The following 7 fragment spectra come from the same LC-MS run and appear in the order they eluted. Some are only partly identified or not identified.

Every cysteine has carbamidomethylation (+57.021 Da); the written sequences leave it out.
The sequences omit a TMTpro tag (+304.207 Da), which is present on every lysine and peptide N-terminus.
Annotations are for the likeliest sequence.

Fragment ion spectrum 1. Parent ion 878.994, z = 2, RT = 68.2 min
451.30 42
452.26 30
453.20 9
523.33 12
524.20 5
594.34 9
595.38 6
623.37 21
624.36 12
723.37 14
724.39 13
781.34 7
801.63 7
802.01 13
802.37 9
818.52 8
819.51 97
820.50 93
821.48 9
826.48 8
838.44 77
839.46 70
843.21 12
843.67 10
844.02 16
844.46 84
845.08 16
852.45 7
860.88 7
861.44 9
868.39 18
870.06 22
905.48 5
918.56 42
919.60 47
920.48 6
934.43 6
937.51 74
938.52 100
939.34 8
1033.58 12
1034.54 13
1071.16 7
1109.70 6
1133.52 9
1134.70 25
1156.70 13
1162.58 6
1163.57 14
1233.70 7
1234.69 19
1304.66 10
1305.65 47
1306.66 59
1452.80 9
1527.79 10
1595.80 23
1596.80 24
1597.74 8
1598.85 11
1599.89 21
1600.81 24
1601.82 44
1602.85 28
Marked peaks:
* 451.30 = y1
* 623.37 = y3
* 819.51 = y5
* 918.56 = y6
* 1033.58 = y7
* 1162.58 = y8
* 1233.70 = y9
* 1304.66 = y10
* 523.33 = b2
* 594.34 = b3
* 723.37 = b4
* 838.44 = b5
* 937.51 = b6
* 1034.54 = b7
* 1133.52 = b8
* 1305.65 = b10
* 802.37 = y5-NH3
* 524.20 = b2 13C
What it could be:
#1 FAAEDVPVGDK isolated at M+1: 99%
Matched intensity: 33%
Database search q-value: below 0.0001
Source protein: Putative cytochrome P450 hydroxylase (KY5_3596, A0A291QAY8)
Position in protein: 290-300
Order not shown by the fragments: G9-D10

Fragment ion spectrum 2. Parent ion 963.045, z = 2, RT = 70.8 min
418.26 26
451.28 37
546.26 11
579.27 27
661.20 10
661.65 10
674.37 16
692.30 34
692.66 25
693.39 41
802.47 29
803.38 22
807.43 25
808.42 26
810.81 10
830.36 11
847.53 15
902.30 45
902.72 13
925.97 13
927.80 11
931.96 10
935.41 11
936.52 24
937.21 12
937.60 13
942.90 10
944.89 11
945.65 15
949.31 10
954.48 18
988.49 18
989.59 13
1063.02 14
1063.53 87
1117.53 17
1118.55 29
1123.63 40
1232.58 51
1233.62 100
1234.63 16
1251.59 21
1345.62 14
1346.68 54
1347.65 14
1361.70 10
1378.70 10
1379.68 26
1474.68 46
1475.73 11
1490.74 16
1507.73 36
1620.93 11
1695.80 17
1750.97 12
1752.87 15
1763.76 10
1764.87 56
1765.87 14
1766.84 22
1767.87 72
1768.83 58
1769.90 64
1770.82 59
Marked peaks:
* 451.28 = y1
* 693.39 = y3
* 808.42 = y4
* 1123.63 = y6
* 1251.59 = y7
* 1379.68 = y8
* 1507.73 = y9
* 418.26 = b1
* 546.26 = b2
* 674.37 = b3
* 802.47 = b4
* 988.49 = b5
* 1117.53 = b6
* 1232.58 = b7
* 1345.62 = b8
* 1474.68 = b9
* 1361.70 = y8-H2O
* 1490.74 = y9-NH3
* 989.59 = b5 13C
* 1475.73 = b9 13C
What it could be:
#1 LQQQWEDIQ[Deamidated]K: 80%
#2 LQQQWEDIQK isolated at M+1: 5%
The 1 Da shift has two readings: isotope or deamidation.
Source protein: Ribonuclease E (KY5_2715c, A0A291Q8D8)
Position in protein: 728-737

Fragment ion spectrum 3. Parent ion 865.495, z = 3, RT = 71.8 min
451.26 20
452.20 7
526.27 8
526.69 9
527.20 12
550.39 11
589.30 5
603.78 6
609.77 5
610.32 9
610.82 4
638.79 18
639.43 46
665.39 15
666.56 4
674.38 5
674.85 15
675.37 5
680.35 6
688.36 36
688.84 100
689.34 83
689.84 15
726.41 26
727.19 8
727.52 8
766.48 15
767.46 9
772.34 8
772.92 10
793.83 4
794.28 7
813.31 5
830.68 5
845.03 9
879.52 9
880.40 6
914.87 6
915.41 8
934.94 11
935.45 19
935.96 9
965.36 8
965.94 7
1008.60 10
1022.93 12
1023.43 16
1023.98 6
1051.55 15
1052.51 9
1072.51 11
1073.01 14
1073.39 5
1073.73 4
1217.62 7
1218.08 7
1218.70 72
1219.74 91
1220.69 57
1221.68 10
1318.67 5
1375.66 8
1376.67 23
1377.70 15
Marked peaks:
* 451.26 = y1
* 550.39 = y2
* 665.39 = y3
* 766.48 = y4
* 879.52 = y5
* 1008.60 = y6
* 1218.70 = y8
* 609.77 = y8^2+
* 772.34 = y12^2+
* 934.94 = y16^2+
* 589.30 = b3
* 726.41 = b4
* 1051.55 = b8
* 526.27 = b8^2+
* 603.78 = b10^2+
* 638.79 = b11^2+
* 1375.66 = b12
* 688.84 = b12^2+
* 1022.93 = b18^2+
* 1072.51 = b19^2+
* 452.20 = y1 13C
* 666.56 = y3 13C
* 767.46 = y4 13C
* 1052.51 = b8 13C
What it could be:
#1 GVQHPGGNPGAVPLELTDVK isolated at M+1: 50%
#2 GVQHPGGN[Deamidated]PGAVPLELTDVK: 45%
The 1 Da shift has two readings: isotope or deamidation.
Source protein: DUF8094 domain-containing protein (KY5_2277, A0A291Q727)
Position in protein: 91-110

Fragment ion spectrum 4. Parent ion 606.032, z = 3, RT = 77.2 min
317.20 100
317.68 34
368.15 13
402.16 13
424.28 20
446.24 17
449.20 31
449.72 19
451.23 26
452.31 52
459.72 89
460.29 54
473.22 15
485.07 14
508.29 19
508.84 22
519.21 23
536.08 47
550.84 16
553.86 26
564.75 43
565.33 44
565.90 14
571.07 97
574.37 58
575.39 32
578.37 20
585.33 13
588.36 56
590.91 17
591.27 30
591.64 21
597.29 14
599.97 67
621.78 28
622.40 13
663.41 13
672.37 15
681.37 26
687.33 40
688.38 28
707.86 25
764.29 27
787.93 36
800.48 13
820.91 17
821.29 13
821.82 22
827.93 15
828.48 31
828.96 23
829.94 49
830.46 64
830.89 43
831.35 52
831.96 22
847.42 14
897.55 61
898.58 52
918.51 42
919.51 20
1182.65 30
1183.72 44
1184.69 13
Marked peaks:
* 402.16 = y3
* 473.22 = y4
* 574.37 = y5
* 687.33 = y6
* 800.48 = y7
* 897.55 = y8
* 449.20 = y8^2+
* 485.07 = y9^2+
* 1182.65 = y11
* 317.20 = b3^2+
* 847.42 = b5
* 424.28 = b5^2+
* 918.51 = b6
* 459.72 = b6^2+
* 508.29 = b7^2+
* 565.33 = b8^2+
* 621.78 = b9^2+
* 672.37 = b10^2+
* 707.86 = b11^2+
* 764.29 = b12^2+
* 820.91 = b13^2+
* 599.97 = parent-H2O^3+
* 919.51 = b6 13C
What it could be:
#1 RGDTIAPLITALNR isolated at M+1: 99%
Matched intensity: 39%
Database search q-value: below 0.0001
Source protein: Alpha-1,4-glucan:maltose-1-phosphate maltosyltransferase (glgE, A0A291QGE6)
Position in protein: 542-555
Order not shown by the fragments: R1-D3, T4-I5

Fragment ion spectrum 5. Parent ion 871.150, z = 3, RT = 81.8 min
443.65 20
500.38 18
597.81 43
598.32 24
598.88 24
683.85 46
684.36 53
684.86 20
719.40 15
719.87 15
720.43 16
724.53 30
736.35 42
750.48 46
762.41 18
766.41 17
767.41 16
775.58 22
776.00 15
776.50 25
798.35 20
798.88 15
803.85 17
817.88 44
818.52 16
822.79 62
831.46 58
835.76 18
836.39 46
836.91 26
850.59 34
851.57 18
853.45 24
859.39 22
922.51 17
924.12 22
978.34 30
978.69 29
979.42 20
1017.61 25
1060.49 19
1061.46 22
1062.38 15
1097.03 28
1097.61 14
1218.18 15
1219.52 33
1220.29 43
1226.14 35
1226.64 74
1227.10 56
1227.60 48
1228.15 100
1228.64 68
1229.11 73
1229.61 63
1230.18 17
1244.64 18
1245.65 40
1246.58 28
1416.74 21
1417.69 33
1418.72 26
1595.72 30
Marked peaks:
* 1060.49 = y9
* 1244.64 = y11
* 1416.74 = y13
* 597.81 = b5^2+
* 684.36 = b7^2+
* 719.40 = b8^2+
* 776.00 = b9^2+
* 766.41 = y7 or y14^2+
What it could be:
#1 DNLKDGDALFFGHGLNIR isolated at M+1: 45%

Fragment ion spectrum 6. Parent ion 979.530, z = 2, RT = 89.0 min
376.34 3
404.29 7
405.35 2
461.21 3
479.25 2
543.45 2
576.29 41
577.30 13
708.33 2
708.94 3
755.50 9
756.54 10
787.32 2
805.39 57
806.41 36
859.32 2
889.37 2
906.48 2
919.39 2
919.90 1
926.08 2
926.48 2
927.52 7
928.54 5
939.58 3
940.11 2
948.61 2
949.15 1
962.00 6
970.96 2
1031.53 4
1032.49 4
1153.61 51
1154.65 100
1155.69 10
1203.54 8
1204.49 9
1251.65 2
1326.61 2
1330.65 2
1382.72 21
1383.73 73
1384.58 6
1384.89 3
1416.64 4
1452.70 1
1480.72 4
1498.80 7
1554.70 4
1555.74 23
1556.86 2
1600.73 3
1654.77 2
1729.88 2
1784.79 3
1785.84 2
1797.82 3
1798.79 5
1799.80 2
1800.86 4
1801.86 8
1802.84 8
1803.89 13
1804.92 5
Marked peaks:
* 755.50 = y7
* 927.52 = y9
* 1153.61 = y11
* 1382.72 = y14
* 1554.70 = y16
* 404.29 = b1
* 461.21 = b2
* 576.29 = b3
* 805.39 = b6
* 1031.53 = b8
* 1203.54 = b10
* 1251.65 = y12-NH3
* 1480.72 = y15-NH3
* 787.32 = b6-H2O
* 376.34 = a1
* 405.35 = b1 13C
* 806.41 = b6 13C
What it could be:
#1 VGN[Deamidated]GGDPEGDIVLAALR: 90%
Matched intensity: 41%
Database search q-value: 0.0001
Source protein: CobN component of cobalt chelatase involved in B12 biosynthesis (KY5_6081c, A0A291QHA5)
Position in protein: 518-534
Order not shown by the fragments: G4-D6, P7-E8, G9-D10, I11-R17

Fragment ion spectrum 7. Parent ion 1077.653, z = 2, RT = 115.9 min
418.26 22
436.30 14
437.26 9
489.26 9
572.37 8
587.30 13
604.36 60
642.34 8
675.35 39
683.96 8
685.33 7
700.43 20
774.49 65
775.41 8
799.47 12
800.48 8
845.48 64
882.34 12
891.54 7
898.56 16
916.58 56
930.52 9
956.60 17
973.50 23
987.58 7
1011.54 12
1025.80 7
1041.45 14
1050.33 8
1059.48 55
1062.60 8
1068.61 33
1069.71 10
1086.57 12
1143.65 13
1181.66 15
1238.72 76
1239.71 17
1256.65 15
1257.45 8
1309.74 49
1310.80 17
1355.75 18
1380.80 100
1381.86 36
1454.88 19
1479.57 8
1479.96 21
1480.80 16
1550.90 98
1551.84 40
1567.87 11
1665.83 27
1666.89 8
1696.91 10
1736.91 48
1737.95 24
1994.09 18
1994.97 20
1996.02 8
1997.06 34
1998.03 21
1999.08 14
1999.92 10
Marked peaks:
* 587.30 = y5
* 700.43 = y6
* 799.47 = y7
* 1011.54 = y9
* 1181.66 = y11
* 1238.72 = y12
* 1309.74 = y13
* 1380.80 = y14
* 1479.96 = y15
* 1550.90 = y16
* 1665.83 = y17
* 1736.91 = y18
* 418.26 = b1
* 489.26 = b2
* 604.36 = b3
* 675.35 = b4
* 774.49 = b5
* 845.48 = b6
* 916.58 = b7
* 973.50 = b8
* 1086.57 = b9
* 1143.65 = b10
* 1256.65 = b11
* 1355.75 = b12
* 1454.88 = b13
* 1567.87 = b14
* 1696.91 = b15
* 898.56 = y8 or b7-H2O
* 775.41 = b5 13C
* 800.48 = y7 13C
* 1239.71 = y12 13C
* 1257.45 = b11 13C
* 1310.80 = y13 13C
* 1381.86 = y14 13C
* 1480.80 = y15 13C
* 1551.84 = y16 13C
* 1666.89 = y17 13C
* 1737.95 = y18 13C
What it could be:
#1 LADAVAAGLGLVVLEVSPR: 90%
Matched intensity: 75%
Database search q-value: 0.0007
Source protein: Uncharacterized protein (KY5_1144c, A0A291Q3H6)
Position in protein: 70-88
Order not shown by the fragments: V16-R19

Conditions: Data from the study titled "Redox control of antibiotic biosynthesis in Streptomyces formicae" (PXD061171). Sampled organism(s): Streptomyces formicae. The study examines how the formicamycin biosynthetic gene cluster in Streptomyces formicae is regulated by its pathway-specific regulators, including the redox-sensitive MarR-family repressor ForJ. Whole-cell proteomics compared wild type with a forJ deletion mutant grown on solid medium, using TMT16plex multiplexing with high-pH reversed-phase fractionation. Recorded for this sample: material: whole-cell biomass; medium: SFM agar; time: 5 days growth. Protein cleavage by trypsin. Acquisition: CID on Orbitrap Eclipse. Expect fragment mass errors of up to 0.5 m/z.